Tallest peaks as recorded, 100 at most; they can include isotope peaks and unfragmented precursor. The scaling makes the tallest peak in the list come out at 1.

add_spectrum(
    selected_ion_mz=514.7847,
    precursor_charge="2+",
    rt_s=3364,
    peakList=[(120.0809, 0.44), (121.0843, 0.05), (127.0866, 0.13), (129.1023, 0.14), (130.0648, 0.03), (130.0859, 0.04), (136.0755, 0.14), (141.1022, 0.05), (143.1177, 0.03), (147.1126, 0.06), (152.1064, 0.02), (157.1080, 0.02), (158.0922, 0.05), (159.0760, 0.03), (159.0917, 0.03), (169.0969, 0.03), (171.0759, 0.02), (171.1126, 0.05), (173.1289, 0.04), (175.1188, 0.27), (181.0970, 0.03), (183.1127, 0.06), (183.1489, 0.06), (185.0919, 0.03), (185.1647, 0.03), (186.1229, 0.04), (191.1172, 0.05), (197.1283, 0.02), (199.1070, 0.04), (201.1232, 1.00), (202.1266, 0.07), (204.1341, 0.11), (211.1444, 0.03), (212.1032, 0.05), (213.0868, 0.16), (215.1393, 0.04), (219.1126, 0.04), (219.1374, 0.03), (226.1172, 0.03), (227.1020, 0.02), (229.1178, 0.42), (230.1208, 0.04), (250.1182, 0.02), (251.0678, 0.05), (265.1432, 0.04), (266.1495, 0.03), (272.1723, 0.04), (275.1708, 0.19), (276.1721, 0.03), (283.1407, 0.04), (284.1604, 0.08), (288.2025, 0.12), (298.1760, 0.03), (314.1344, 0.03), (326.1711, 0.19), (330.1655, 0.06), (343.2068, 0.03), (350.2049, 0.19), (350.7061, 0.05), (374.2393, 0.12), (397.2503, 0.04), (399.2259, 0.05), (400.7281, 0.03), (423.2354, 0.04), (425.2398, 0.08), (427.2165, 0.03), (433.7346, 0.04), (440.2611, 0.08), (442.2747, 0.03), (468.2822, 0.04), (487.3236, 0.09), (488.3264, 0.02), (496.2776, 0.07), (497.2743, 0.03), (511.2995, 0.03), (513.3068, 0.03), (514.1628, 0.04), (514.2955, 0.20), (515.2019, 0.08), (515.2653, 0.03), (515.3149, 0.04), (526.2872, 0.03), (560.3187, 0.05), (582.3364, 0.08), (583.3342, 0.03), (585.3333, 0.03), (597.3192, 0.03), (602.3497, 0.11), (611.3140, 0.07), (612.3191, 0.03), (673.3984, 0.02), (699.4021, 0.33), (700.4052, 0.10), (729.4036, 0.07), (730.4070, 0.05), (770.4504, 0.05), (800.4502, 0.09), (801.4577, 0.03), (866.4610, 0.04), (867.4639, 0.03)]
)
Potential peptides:
* DLTPDIVAGK, probability 99%
Mods: none
Theoretical neutral mass: 1027.5550 Da
Intensity explained: 54%
Cleavages seen: 8 of 9
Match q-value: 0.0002
Source protein: Phosphatase 2A regulatory subunit A beta isoform (PTSG_00513, F2TWP1)
Organism: Salpingoeca rosetta
Stretches of unproven order: D1-L2
Peaks accounted for: y1+ (147.1126) | y2+ (204.1341) | y3+ (275.1708) | y4+ (374.2393) | y5+ (487.3236) | y6+ (602.3497) | y7+ (699.4021) | y7++ (350.2049) | y8+ (800.4502) | y8++ (400.7281) | b2+ (229.1178) | b3+ (330.1655) | b4+ (427.2165) | y1-H2O+ (129.1023) | y1-NH3+ (130.0859) | y2-H2O+ (186.1229) | a2+ (201.1232) | a4+ (399.2259) | int(VA-CO) (143.1177) | int(VA) (171.1126) | int(TP-H2O) (181.0970) | int(PD-CO) (185.0919) | int(LT-H2O) (197.1283) | int(TP) (199.1070) | int(PD) (213.0868) | int(LT) (215.1393) | int(TPD) (314.1344) | int(PDI) (326.1711) | int(PDIV) (425.2398) | int(PDIVA) (496.2776) | a2+ 13C (202.1266) | b2+ 13C (230.1208) | y3+ 13C (276.1721) | y7++ 13C (350.7061) | y5+ 13C (488.3264) | y7+ 13C (700.4052) | y8+ 13C (801.4577)

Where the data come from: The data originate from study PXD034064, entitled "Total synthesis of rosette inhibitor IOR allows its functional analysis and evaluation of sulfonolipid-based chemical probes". Digestion protease: trypsin.